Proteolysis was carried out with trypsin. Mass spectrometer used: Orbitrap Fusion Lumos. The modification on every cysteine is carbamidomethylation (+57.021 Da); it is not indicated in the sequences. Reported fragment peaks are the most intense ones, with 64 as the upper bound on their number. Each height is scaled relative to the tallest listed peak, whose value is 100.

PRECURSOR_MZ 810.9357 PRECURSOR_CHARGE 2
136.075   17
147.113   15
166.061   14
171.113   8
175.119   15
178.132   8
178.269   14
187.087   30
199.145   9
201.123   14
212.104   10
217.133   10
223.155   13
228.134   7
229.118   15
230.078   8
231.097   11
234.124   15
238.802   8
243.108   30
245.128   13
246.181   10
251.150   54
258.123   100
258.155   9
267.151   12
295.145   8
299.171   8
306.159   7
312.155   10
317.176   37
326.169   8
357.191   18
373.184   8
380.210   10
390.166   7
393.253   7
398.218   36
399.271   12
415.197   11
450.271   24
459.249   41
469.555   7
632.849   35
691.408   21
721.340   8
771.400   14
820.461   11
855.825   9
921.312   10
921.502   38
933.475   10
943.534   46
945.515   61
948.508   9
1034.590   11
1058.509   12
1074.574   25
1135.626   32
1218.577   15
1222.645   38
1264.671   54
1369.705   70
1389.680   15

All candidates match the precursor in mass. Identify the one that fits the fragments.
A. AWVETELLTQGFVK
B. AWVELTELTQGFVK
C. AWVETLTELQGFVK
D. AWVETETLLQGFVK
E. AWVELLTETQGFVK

Result: C, AWVETLTELQGFVK.

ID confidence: 0.99
Ions assigned:
147.113,y1
246.181,y2
258.123,b2
299.171,LQG internal
357.191,b3
393.253,y3
415.197,WVE internal
450.271,y4
632.849,y11++
691.408,y6
820.461,y7
921.502,y8
1034.590,y9
1135.626,y10
1264.671,y11